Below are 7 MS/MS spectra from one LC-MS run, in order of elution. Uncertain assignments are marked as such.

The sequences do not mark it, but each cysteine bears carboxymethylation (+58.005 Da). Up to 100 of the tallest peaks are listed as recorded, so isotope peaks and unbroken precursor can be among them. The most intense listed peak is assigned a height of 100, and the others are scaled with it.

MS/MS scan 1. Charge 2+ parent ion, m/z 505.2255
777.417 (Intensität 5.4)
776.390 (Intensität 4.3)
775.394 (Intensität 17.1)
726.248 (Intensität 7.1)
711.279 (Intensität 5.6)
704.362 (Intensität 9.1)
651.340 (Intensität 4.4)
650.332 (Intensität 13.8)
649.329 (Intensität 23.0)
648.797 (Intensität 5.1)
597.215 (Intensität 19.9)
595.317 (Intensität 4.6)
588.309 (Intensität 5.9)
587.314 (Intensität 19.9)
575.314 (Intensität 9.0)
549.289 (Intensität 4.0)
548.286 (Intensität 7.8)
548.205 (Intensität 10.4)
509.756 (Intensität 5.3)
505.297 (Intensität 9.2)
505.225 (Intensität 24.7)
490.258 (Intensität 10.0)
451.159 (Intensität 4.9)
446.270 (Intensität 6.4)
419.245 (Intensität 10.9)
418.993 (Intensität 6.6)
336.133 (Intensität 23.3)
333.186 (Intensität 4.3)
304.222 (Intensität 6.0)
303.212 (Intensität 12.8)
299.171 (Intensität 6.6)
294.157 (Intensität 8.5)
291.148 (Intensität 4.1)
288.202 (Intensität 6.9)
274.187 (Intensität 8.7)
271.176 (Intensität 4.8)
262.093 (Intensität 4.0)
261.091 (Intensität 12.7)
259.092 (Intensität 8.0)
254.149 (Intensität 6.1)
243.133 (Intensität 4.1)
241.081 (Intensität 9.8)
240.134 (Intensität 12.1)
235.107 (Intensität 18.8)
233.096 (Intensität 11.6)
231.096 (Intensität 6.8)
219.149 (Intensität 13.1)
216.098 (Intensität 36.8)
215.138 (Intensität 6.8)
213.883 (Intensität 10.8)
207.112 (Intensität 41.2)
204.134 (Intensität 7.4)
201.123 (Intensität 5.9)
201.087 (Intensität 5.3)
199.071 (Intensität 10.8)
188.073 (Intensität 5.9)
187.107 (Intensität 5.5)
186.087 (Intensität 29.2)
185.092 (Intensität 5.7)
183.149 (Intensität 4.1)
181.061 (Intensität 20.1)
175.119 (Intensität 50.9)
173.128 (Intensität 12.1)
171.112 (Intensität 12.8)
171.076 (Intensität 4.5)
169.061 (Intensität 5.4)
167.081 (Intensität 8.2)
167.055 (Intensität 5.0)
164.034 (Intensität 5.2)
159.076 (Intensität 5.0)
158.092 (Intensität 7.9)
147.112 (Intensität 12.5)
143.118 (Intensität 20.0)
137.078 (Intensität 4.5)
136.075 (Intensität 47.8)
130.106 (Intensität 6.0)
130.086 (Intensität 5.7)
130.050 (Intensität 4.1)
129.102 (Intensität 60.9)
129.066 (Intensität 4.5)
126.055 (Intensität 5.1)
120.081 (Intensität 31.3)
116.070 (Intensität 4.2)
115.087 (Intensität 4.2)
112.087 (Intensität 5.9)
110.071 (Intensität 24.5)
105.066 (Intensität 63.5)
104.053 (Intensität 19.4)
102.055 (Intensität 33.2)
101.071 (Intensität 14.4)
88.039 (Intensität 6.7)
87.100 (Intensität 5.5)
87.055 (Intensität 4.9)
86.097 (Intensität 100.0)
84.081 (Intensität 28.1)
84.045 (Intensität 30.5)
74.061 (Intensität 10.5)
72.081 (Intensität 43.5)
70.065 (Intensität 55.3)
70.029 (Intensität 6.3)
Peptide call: ANIYPN(+0.98)CR [0.70]
Fragment matches: immonium P = 70.065; immonium L/I = 86.097; immonium N = 87.055; immonium L/I iso1 = 87.100; immonium R-17 = 112.087; immonium Y = 136.075; immonium Y iso1 = 137.078; a2 = 158.092; b2-17 = 169.061; y1 = 175.119; b2 = 186.087; a3 = 271.176; b3 = 299.171; y2 = 336.133; y3 = 451.159; parent(2+) = 505.225; y5 = 711.279

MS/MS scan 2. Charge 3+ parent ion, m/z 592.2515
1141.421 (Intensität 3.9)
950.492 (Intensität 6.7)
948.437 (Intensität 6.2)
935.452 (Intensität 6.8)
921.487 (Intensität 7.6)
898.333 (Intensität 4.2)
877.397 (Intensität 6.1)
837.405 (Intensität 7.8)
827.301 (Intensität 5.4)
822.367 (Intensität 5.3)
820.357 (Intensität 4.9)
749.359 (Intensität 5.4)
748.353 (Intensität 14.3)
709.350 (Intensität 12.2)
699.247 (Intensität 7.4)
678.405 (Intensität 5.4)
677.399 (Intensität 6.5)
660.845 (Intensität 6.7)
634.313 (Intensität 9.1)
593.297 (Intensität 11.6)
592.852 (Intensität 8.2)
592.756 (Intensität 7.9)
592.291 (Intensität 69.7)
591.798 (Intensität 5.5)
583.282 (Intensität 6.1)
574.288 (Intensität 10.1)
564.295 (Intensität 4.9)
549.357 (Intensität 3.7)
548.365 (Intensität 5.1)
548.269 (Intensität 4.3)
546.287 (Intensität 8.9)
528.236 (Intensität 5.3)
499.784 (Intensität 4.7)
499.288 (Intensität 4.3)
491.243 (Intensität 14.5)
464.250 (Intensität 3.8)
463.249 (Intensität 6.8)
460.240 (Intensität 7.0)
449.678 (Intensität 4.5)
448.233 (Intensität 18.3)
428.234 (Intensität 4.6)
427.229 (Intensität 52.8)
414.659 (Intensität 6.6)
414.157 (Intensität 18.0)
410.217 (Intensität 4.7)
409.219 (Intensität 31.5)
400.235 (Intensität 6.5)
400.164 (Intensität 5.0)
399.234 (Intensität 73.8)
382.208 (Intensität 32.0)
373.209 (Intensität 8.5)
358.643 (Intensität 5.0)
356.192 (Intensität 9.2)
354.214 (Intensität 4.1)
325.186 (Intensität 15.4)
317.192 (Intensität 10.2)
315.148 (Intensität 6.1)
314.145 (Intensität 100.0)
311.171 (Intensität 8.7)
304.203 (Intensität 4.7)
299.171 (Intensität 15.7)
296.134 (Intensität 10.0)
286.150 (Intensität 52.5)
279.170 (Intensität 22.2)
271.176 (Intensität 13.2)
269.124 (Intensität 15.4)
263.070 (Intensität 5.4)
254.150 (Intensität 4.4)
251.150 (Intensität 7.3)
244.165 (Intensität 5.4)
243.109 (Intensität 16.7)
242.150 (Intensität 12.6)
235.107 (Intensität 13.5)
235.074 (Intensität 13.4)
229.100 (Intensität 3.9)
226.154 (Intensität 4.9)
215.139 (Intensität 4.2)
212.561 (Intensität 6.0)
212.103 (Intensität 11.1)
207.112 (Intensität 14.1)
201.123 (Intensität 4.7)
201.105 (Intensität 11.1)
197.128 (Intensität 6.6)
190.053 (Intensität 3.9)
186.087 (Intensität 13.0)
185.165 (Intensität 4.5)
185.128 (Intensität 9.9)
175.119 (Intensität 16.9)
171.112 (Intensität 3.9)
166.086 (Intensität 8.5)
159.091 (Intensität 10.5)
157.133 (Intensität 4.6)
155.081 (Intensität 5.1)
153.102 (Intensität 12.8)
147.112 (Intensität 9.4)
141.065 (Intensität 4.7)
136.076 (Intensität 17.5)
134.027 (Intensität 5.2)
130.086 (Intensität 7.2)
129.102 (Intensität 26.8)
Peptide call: HRDCEQAENWMAAR [0.90]
Molecular formula: C71H107N25O25S2
Stretches of unproven order: H1-E5
Fragment matches: immonium W = 159.091; y1 = 175.119; y3 = 317.192; b6(2+) = 414.157; b6(2+) iso1 = 414.659; y4 = 448.233; b7(2+) = 449.678; y5 = 634.313; b5 = 699.247; y6 = 748.353; y6 iso1 = 749.359; b6 = 827.301; y7 = 877.397; b7 = 898.333; y8 = 948.437; b9 = 1141.421

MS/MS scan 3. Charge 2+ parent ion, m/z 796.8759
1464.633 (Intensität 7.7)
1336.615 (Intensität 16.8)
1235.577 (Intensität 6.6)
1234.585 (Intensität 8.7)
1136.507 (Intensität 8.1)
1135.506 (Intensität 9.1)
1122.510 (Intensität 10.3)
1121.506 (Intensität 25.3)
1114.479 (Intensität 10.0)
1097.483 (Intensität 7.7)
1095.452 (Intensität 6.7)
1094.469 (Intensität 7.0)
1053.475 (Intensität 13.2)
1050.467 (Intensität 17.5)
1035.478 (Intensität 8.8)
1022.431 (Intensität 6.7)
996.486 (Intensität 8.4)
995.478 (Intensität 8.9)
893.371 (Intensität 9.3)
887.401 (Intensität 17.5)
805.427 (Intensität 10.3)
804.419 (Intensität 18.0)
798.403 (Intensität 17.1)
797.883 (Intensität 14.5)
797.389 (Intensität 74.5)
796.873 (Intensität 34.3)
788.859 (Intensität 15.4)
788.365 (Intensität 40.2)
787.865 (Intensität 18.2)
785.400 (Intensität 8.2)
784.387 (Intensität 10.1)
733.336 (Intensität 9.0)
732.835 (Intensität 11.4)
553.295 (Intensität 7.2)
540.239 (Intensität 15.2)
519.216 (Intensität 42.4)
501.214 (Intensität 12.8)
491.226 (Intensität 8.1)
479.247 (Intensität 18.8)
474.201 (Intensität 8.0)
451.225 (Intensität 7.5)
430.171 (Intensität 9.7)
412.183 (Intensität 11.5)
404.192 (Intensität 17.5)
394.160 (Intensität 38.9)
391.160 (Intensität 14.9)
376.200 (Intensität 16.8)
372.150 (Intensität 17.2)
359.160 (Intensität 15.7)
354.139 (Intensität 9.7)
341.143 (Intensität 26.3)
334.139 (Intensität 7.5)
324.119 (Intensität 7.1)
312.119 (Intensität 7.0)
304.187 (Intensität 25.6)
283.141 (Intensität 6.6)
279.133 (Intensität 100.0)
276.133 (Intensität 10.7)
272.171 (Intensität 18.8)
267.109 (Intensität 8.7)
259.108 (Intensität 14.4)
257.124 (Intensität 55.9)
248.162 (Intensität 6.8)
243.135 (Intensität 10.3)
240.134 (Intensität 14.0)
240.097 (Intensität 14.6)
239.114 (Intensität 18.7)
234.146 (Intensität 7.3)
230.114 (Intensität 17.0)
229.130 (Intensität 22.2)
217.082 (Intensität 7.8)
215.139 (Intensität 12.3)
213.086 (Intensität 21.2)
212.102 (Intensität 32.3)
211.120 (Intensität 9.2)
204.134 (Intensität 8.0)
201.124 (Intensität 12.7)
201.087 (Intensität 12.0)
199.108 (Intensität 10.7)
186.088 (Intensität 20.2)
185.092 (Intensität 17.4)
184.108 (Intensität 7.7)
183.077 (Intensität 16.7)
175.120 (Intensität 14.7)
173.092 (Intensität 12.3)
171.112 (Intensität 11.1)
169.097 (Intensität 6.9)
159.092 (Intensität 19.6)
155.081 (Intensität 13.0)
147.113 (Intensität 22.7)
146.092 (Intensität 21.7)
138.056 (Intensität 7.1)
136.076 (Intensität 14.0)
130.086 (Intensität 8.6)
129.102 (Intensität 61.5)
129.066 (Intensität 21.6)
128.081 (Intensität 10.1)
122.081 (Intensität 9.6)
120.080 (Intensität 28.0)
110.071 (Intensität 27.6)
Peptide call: QTEIAYGTLDSGSTK with a sodium ion in place of a proton (+21.982 Da) (unlocalised) [0.90]
Fragment matches: y1-18 = 129.102; y1-17 = 130.086; immonium Y = 136.076; y1 = 147.113; b2-18 = 212.102; b2-17 = 213.086; b2 = 230.114; y2 = 248.162; b3-18 = 341.143; b3 = 359.160; y5 = 479.247; y14(2+) = 732.835; y14(2+) iso1 = 733.336; parent-18(2+) = 787.865; parent-17(2+) = 788.365; parent(2+) = 796.873; y9 = 887.401; y10 = 1050.467; b10-17 = 1097.483; y11 = 1121.506; y11 iso1 = 1122.510; y12 = 1234.585

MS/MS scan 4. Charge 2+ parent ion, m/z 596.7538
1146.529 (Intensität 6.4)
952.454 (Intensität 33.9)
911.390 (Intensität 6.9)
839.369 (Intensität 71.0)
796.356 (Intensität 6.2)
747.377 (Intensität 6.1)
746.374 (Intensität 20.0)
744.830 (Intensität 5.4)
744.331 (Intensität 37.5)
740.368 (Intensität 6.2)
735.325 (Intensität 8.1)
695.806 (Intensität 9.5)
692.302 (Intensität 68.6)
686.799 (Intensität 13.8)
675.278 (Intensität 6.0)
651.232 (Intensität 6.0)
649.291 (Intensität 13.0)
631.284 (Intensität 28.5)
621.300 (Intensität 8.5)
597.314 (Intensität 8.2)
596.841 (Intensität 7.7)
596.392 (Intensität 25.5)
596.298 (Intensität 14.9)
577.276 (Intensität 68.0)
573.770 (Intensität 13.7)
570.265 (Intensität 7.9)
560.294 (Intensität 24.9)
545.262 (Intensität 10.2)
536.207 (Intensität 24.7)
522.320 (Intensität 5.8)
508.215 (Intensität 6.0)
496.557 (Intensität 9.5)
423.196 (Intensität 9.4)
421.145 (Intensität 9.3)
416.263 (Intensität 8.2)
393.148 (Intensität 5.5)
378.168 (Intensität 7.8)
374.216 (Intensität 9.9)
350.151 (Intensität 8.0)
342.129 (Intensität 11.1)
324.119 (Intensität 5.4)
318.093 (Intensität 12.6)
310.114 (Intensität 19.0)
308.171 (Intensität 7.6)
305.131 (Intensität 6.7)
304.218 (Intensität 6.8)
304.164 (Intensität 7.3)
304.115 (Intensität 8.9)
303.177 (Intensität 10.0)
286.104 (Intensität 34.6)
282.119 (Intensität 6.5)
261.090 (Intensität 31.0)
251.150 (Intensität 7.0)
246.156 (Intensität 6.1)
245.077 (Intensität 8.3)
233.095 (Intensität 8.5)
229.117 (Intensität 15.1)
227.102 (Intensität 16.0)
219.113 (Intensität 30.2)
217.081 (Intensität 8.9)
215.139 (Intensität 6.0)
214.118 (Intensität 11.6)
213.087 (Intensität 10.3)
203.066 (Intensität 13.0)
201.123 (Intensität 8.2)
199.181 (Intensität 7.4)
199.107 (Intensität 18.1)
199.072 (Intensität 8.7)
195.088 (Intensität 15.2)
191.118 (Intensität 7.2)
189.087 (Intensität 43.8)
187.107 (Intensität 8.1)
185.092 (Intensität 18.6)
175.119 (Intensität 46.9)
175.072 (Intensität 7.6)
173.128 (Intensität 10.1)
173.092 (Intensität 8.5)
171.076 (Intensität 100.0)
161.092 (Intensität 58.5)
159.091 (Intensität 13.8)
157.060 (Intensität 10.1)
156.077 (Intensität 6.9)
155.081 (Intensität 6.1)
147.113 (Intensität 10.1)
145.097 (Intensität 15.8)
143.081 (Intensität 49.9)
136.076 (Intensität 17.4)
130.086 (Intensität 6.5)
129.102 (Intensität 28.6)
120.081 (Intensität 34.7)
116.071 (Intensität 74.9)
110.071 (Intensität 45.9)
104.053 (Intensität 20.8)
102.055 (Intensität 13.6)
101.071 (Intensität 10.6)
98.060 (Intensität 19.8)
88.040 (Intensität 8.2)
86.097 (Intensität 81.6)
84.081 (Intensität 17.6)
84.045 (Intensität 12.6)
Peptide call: SDDEWWQAR [0.90]
Molecular formula: C52H69N15O18
Stretches of unproven order: S1-D2
Fragment matches: immonium E-18 = 84.045; immonium D = 88.040; immonium Q = 101.071; immonium E = 102.055; immonium W = 159.091; a2 = 175.072; y1 = 175.119; b2 = 203.066; y2 = 246.156; b3 = 318.093; y3 = 374.216; y4 = 560.294; y5 = 746.374; y5 iso1 = 747.377

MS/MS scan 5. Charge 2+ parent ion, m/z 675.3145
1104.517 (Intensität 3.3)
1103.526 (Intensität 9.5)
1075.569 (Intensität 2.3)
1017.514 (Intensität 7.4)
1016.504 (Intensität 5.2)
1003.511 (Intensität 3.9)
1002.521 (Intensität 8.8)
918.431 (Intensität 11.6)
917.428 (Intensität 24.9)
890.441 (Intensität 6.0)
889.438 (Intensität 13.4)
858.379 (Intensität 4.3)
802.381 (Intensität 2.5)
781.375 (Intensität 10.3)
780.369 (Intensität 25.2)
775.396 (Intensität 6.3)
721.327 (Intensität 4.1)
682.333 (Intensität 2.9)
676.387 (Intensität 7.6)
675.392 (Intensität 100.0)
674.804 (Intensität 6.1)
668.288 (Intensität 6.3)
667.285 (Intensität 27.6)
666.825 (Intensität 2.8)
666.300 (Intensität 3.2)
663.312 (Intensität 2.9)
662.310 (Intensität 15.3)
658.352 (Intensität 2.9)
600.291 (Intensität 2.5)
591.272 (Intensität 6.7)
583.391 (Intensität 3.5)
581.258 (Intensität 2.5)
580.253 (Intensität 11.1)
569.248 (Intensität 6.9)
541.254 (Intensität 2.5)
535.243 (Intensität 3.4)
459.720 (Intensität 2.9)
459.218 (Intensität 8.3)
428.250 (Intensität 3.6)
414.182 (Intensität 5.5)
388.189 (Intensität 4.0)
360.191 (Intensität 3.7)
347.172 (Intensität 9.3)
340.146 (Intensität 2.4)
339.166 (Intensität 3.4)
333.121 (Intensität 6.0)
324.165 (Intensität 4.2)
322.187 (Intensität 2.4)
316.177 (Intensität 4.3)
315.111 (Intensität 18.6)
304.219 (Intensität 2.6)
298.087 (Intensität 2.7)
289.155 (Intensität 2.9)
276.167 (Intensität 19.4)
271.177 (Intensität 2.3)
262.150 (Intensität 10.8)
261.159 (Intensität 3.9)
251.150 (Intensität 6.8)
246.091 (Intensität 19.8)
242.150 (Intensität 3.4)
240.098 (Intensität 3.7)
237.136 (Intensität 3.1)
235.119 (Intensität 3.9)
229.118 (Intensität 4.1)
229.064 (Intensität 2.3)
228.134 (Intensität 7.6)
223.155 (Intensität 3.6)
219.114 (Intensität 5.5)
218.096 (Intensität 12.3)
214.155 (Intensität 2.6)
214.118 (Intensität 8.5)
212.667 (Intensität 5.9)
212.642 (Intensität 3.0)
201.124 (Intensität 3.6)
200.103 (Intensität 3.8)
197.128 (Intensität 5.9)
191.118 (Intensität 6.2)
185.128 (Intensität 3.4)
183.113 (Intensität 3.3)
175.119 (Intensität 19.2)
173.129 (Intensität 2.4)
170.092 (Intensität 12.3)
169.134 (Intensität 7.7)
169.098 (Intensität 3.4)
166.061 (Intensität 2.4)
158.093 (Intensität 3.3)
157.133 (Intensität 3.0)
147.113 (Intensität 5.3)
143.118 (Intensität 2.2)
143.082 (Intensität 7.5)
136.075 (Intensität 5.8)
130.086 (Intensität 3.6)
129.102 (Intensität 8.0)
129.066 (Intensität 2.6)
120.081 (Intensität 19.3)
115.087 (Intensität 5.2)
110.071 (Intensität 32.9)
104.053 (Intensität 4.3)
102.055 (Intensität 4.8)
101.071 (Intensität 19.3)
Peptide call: NMSVHLSPCFR selected as M+1 [0.99]
Molecular formula: C57H89N17O17S2
Stretches of unproven order: N1-M2, P8-C9
Fragment matches: immonium M = 104.053; immonium H = 110.071; immonium F = 120.081; y1-17 = 158.093; internal-LS-28 = 173.129; y1 = 175.119; internal-LS-18 = 183.113; internal-LS = 201.124; a2 = 218.096; internal-HL-28 = 223.155; b2-17 = 229.064; internal-VH = 237.136; b2 = 246.091; internal-HL = 251.150; b3-18 = 315.111; y2 = 322.187; internal-SVH = 324.165; b3 = 333.121; b4-18 = 414.182; y7(2+) = 459.218; y7(2+) iso1 = 459.720; a5 = 541.254; b5 = 569.248; y4 = 580.253; y4 iso1 = 581.258; parent-17(2+) = 666.300; y5 = 667.285; y5 iso1 = 668.288; parent(2+) = 674.804; b6 = 682.333; y6 = 780.369; y6 iso1 = 781.375; y7 = 917.428; y7 iso1 = 918.431; y8 = 1016.504; y8 iso1 = 1017.514; y9 = 1103.526

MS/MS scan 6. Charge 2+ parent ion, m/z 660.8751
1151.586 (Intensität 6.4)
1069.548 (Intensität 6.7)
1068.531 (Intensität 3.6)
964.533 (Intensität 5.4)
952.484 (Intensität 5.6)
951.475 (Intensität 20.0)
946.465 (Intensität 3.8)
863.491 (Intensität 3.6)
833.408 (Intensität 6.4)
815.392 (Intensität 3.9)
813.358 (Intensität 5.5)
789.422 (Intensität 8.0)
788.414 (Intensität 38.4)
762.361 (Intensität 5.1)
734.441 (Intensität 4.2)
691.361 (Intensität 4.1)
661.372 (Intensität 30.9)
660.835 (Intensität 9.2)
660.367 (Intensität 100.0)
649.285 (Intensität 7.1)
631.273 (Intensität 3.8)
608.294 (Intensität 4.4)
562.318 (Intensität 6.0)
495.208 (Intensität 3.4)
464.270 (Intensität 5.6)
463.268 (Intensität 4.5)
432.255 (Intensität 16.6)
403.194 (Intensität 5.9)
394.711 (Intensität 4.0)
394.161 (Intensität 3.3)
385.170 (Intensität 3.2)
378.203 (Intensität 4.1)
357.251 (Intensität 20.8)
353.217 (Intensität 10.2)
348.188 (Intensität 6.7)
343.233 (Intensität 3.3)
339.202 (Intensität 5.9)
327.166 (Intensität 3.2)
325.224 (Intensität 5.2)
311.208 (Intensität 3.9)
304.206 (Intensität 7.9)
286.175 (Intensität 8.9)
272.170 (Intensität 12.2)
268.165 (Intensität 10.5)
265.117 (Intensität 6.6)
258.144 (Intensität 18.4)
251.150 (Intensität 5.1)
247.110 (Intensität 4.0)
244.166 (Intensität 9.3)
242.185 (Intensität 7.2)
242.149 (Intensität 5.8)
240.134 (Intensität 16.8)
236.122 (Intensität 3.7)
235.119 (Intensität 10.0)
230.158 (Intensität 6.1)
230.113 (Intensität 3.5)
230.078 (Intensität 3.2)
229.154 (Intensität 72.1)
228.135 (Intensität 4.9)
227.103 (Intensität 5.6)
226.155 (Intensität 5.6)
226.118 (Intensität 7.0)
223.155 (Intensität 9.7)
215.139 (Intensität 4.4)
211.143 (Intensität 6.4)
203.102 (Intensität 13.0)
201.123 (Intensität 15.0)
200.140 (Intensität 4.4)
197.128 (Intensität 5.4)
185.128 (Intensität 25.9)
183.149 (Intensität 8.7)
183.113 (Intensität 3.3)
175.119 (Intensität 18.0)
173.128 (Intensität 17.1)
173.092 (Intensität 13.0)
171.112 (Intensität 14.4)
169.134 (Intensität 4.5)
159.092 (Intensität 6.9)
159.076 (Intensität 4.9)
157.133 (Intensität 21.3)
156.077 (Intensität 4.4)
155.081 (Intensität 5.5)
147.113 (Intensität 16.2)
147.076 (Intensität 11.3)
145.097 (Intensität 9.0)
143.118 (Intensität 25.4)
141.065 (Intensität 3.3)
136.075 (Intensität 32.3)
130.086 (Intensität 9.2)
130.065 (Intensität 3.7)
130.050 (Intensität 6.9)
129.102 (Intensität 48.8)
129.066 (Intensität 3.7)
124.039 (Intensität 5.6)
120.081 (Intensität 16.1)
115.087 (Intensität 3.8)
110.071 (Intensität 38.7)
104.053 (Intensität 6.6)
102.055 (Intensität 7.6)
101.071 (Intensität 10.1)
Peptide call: LATATETYIKPI [0.99]
Molecular formula: C61H101N13O19
Stretches of unproven order: L1-A2, T7-I9, P11-I12
Fragment matches: immonium E = 102.055; immonium Y = 136.075; a2 = 157.133; b2 = 185.128; y2-18 = 211.143; y2 = 229.154; y2 iso1 = 230.158; b3-18 = 268.165; b3 = 286.175; b4-18 = 339.202; y3 = 357.251; internal-TYI = 378.203; internal-ETY = 394.161; internal-TETY = 495.208; y6 = 734.441; b8-18 = 833.408; y7 = 863.491; y8 = 964.533

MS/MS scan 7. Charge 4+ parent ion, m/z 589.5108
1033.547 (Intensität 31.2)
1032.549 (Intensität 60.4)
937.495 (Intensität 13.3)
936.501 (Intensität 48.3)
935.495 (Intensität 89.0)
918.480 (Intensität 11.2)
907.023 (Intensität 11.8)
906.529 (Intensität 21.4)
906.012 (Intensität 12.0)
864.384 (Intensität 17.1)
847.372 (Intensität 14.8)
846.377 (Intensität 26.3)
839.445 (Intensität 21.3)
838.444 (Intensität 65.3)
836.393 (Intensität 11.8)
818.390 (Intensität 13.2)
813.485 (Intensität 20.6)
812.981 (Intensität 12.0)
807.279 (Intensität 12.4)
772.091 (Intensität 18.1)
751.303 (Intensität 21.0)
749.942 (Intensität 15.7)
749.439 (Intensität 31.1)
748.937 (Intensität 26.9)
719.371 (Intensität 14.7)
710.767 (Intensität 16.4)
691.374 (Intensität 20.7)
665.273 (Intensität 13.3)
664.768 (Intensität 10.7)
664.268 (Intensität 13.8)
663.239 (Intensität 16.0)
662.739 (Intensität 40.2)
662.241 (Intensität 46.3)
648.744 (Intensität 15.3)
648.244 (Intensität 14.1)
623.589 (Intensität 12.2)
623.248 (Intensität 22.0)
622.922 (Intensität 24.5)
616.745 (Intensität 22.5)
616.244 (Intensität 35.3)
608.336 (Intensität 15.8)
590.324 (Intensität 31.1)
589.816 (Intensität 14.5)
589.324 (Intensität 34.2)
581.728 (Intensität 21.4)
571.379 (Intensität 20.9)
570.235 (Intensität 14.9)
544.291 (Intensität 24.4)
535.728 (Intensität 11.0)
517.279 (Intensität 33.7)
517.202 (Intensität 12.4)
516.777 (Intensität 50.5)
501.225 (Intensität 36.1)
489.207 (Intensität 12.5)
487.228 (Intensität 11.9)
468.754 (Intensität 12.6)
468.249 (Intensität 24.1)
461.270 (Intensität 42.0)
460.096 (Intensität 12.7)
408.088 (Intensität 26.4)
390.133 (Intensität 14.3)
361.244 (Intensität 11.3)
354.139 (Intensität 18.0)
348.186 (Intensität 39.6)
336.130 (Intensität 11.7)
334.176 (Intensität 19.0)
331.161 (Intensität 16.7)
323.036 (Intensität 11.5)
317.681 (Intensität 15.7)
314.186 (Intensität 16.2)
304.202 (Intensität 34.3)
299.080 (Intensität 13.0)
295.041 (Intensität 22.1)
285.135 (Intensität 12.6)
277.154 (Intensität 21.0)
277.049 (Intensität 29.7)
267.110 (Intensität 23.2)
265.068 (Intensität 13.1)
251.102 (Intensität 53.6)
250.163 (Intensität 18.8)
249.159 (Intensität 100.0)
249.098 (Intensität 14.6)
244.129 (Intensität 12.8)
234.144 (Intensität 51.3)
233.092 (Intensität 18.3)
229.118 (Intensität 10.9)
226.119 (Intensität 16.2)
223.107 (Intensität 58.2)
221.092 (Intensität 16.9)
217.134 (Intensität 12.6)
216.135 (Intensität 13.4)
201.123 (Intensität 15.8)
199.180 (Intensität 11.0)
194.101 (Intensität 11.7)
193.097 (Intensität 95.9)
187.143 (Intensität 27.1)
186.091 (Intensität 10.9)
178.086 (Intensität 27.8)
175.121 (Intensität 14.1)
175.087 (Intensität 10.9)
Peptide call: YSEHFSIHCCPPFT(-18.01)FLNSK [0.90]
Molecular formula: C108H147N25O31S2
Stretches of unproven order: Y1-S2, E3-H4, S18-K19
Fragment matches: internal-SI = 201.123; y2-18 = 216.135; a2 = 223.107; b2-18 = 233.092; y2 = 234.144; internal-EH-18 = 249.098; b2 = 251.102; internal-EH = 267.110; internal-HF = 285.135; internal-CC-28 = 295.041; internal-HC = 299.080; internal-CC = 323.036; y3-17 = 331.161; internal-SEH-18 = 336.130; y3 = 348.186; internal-SEH = 354.139; internal-HCC = 460.096; y4 = 461.270; y8(2+) = 468.249; y8(2+) iso1 = 468.754; a4 = 489.207; b8(2+) = 501.225; y9(2+) = 516.777; b4 = 517.202; y9(2+) iso1 = 517.279; b9(2+) = 581.728; y5 = 608.336; b10(2+) = 662.241; b10(2+) iso1 = 662.739; b10(2+) iso2 = 663.239; b5 = 664.268; y6 = 691.374; b11(2+) = 710.767; b6 = 751.303; a7 = 836.393; y7 = 838.444; y7 iso1 = 839.445; y14(2+) = 846.377; b7 = 864.384; y8 = 935.495; y8 iso1 = 936.501; y9 = 1032.549; y9 iso1 = 1033.547

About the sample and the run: The study covers Callithrix jacchus and Mus musculus. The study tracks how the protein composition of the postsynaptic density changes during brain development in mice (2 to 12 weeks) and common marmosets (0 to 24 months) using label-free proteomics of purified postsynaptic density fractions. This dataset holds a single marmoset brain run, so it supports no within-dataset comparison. Recorded for this sample: health: normal; time: adult; extract: postsynaptic density fraction. Proteolytic enzyme: trypsin. The spectra come from Q Exactive HF-X, and fragmentation was by HCD.